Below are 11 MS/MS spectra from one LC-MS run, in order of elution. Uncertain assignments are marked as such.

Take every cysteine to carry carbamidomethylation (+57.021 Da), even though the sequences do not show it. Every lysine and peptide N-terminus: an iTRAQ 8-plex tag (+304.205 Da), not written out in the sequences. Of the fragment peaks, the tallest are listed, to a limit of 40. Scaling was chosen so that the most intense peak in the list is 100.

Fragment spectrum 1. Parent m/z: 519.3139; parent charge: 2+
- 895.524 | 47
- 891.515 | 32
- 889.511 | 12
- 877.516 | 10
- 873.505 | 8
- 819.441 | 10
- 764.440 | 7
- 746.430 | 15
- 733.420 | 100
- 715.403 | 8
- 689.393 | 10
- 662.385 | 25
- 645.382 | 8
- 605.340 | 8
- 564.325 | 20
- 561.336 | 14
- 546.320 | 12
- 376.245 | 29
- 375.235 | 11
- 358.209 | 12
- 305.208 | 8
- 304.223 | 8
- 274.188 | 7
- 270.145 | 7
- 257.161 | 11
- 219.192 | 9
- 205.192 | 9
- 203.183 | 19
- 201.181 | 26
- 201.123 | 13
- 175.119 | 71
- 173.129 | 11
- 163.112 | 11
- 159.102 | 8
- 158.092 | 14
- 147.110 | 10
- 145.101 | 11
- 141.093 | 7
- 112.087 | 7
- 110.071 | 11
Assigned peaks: 175.119 is y(1) +R, 274.188 is y(2) +V, 375.235 is y(3) +T, 561.336 is y(5) +SV, 662.385 is y(6) +T, 564.325 is b(3) +ATS, 764.440 is b(5) +VT, 158.092 is y(1)-NH3, 257.161 is y(2)-NH3, 358.209 is y(3)-NH3, 546.320 is b(3)-H2O, 645.382 is b(4)-H2O, 746.430 is b(5)-H2O, 112.087 is imm(R-NH3)
Plausible peptides:
  ATSVTVR, 95%

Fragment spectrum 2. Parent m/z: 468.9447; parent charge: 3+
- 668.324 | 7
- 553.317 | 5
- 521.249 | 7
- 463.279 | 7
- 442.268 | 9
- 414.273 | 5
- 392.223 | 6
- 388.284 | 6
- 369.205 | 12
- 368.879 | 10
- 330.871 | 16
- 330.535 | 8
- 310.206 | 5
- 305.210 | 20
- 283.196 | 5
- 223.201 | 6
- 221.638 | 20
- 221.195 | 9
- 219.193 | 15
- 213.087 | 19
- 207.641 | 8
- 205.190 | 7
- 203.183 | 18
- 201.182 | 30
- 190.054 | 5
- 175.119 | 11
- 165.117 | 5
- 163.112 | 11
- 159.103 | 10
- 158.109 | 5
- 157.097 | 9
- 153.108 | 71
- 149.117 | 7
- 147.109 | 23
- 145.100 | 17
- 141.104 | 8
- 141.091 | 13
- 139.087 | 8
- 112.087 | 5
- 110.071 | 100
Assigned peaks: no ion series assigned
Plausible peptides: unidentified

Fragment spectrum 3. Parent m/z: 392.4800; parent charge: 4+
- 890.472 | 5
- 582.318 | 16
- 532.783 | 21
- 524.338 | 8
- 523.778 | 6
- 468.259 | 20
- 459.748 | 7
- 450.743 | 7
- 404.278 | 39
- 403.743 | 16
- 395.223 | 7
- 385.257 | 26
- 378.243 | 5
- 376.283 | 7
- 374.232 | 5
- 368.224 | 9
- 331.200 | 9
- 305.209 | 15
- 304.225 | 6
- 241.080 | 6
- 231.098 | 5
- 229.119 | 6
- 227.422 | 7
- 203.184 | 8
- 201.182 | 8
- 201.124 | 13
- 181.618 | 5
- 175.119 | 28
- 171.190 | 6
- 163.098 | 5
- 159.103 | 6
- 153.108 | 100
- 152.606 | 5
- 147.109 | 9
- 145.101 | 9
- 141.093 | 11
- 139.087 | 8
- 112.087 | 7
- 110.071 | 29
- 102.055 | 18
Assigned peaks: 175.119 is y(1) +R, 385.257 is y(3) +PL, 368.224 is y(6)^2+ +GHR, 403.743 is y(7)^2+ +A, 468.259 is y(8)^2+ +E, 532.783 is y(9)^2+ +E, 582.318 is y(10)^2+ +V, 404.278 is b(1) +V, 524.338 is y(4)-NH3, 331.200 is y(5)-NH3^2+, 395.223 is y(7)-NH3^2+, 459.748 is y(8)-NH3^2+, 523.778 is y(9)-H2O^2+, 376.283 is a(1), 201.124 is internal-VE-CO, 229.119 is internal-VE, 102.055 is imm(E), 110.071 is imm(H), 112.087 is imm(R-NH3)
Plausible peptides:
  VVEEAGHRPLR, 98%

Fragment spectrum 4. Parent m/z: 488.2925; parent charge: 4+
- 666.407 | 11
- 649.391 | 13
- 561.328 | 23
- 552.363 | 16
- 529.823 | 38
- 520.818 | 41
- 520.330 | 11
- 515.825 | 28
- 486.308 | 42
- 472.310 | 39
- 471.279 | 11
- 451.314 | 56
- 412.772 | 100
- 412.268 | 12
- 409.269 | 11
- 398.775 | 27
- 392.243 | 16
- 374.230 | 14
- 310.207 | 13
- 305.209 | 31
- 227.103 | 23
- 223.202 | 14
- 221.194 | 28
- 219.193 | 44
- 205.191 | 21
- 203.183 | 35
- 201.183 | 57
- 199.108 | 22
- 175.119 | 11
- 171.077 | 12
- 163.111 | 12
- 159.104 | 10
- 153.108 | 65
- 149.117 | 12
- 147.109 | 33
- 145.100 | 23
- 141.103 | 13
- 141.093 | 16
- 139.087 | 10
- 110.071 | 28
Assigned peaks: 451.314 is y(1) +K, 552.363 is y(2) +T, 666.407 is y(3) +N, 392.243 is b(1) +S, 412.772 is b(2)^2+ +K, 486.308 is b(3)^2+ +F, 529.823 is b(4)^2+ +S, 520.818 is b(4)-H2O^2+, 305.209 is cleaved tag
Plausible peptides:
  SKFSPENTK, 90%

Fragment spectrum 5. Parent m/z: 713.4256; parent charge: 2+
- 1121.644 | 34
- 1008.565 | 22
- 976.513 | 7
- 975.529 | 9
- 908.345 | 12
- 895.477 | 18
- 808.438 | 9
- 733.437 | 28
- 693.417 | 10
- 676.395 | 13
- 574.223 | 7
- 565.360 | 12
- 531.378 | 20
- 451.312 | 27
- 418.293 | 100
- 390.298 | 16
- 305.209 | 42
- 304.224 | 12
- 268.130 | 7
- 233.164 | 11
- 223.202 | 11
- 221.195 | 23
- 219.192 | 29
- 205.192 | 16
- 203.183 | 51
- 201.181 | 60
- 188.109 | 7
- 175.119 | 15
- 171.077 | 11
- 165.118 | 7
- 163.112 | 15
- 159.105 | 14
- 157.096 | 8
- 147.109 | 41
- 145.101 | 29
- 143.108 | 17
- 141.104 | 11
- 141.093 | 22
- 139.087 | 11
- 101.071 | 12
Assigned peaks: 451.312 is y(1) +K, 565.360 is y(2) +N, 693.417 is y(3) +Q, 808.438 is y(4) +D, 895.477 is y(5) +S, 1008.565 is y(6) +L, 418.293 is b(1) +I, 531.378 is b(2) +L, 733.437 is b(4) +SD, 975.529 is b(6) +QN, 676.395 is y(3)-NH3, 390.298 is a(1), 101.071 is imm(Q), 305.209 is cleaved tag
Plausible peptides:
  ILSDQNK, 95%

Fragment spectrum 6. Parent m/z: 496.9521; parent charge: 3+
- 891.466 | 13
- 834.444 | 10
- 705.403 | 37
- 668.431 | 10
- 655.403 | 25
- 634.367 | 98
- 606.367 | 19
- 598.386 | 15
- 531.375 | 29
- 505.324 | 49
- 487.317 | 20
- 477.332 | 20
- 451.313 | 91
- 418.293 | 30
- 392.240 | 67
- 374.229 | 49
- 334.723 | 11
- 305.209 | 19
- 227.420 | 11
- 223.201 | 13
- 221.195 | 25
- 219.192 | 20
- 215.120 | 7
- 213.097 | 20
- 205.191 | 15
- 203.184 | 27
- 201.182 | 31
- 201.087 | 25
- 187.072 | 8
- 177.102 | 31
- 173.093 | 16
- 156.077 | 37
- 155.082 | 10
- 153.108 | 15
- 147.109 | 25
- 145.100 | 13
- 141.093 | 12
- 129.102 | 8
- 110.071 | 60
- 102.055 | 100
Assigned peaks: 451.313 is y(1) +K, 598.386 is y(2) +F, 655.403 is y(3) +G, 392.240 is b(1) +S, 505.324 is b(2) +L, 634.367 is b(3) +E, 705.403 is b(4) +A, 834.444 is b(5) +E, 891.466 is b(6) +G, 487.317 is b(2)-H2O, 477.332 is a(2), 606.367 is a(3), 173.093 is internal-EA-CO, 201.087 is internal-EA, 102.055 is imm(E), 305.209 is cleaved tag
Plausible peptides:
  SLEAEGFK, 98%

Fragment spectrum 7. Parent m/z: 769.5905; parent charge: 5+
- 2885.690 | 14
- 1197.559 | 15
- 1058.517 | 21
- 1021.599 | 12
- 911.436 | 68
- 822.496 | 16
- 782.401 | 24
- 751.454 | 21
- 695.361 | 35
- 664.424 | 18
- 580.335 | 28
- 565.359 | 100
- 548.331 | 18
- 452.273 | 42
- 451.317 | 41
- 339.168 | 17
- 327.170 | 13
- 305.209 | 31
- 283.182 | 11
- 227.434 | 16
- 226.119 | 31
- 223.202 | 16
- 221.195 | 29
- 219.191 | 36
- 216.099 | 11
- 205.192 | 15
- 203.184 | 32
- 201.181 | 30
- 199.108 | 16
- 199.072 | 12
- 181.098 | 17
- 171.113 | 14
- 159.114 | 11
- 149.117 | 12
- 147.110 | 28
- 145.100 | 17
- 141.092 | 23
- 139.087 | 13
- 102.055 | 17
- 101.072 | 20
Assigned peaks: 451.317 is y(1) +K, 565.359 is y(2) +N, 283.182 is y(2)^2+, 664.424 is y(3) +V, 751.454 is y(4) +S, 822.496 is y(5) +A, 452.273 is b(1) +F, 580.335 is b(2) +Q, 695.361 is b(3) +D, 782.401 is b(4) +S, 911.436 is b(5) +E, 1058.517 is b(6) +F, 548.331 is y(2)-NH3, 1197.559 is b(16)-NH3^2+, 171.113 is internal-TP-CO, 181.098 is internal-TP-H2O, 199.108 is internal-TP, 226.119 is internal-PQ, 101.072 is imm(Q), 102.055 is imm(E), 305.209 is cleaved tag
Plausible peptides:
  FQDSEFSSSQGEDEKTPQTSPTASVNK, 90%

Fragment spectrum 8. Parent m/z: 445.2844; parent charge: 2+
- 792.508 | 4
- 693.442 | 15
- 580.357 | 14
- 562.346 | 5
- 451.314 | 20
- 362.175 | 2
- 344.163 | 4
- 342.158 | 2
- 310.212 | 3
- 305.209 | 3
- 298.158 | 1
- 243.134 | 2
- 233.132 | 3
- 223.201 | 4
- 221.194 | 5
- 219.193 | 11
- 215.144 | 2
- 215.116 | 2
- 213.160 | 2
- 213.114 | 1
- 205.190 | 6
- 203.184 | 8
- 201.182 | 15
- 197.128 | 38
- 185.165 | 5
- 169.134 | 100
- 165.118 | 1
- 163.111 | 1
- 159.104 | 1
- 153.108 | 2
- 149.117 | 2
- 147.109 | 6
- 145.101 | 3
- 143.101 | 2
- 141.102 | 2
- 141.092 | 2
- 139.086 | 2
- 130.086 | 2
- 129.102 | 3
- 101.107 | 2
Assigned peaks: no ion series assigned
Plausible peptides: none found

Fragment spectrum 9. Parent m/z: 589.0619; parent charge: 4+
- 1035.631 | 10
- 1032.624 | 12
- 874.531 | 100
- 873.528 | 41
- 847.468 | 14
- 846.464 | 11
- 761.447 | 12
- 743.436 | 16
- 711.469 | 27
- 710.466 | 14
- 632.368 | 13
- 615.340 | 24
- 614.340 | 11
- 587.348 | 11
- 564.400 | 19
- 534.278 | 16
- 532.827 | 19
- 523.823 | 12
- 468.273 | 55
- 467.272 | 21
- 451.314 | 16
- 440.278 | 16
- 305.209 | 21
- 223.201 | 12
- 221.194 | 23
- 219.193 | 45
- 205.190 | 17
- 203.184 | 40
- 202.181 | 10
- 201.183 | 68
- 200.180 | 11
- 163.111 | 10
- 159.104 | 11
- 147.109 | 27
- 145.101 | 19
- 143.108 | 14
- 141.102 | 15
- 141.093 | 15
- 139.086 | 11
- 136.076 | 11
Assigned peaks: no ion series assigned
Plausible peptides: no confident match

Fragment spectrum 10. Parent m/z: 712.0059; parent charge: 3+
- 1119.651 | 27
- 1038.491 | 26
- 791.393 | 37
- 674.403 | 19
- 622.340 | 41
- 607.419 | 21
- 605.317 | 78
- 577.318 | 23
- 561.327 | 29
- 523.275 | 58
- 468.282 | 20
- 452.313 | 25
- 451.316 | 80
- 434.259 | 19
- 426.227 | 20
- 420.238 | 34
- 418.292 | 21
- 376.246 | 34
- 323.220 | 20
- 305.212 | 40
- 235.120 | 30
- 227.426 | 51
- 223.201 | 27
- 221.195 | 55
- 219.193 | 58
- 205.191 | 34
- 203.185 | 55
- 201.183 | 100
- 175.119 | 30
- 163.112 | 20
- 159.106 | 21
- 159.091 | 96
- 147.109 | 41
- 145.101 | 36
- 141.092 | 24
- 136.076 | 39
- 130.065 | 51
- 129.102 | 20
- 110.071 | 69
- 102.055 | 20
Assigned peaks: 175.119 is y(1) +R, 426.227 is y(3) +HN, 523.275 is y(4) +P, 622.340 is y(5) +V, 1038.491 is y(8) +WDD, 420.238 is b(1) +D, 605.317 is b(3) +GQ, 791.393 is b(4) +W, 577.318 is a(3), 110.071 is imm(H), 159.091 is imm(W), 305.212 is cleaved tag
Plausible peptides:
  DGQWFASWDDVPHNR, 90%

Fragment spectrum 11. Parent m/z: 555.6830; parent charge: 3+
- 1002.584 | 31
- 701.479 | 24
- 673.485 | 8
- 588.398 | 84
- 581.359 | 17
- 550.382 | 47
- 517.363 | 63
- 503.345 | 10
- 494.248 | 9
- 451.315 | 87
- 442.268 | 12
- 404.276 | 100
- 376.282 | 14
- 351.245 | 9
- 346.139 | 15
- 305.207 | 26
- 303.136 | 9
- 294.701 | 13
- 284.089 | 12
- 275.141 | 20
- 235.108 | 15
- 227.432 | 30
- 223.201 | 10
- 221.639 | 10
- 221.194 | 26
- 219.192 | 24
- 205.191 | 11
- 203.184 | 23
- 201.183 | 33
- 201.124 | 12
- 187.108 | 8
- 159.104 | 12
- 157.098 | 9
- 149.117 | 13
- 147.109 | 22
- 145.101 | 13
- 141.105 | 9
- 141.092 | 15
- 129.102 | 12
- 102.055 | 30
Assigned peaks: 451.315 is y(1) +K, 550.382 is y(2) +V, 404.276 is b(1) +V, 517.363 is b(2) +I, 588.398 is b(3) +A, 701.479 is b(4) +L, 1002.584 is b(7) +EGD, 376.282 is a(1), 673.485 is a(4), 102.055 is imm(E)
Plausible peptides:
  VIALEGDIVK, 98%

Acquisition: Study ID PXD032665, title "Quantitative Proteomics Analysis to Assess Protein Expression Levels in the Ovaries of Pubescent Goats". Biological source: Capra hircus. The study compares ovarian protein abundance between prepubertal and pubertal goats of an indigenous breed to find proteins linked to puberty onset. Left ovaries from three prepubertal and three pubertal goats were labelled with iTRAQ, pooled and analysed together by LC-MS/MS. Recorded for this sample: strain: Anhui white goat; material: ovary; itraq mix: prepubertal and pubertal ovaries. The proteins had been digested by trypsin. The experiment used Q Exactive HF as its mass spectrometer.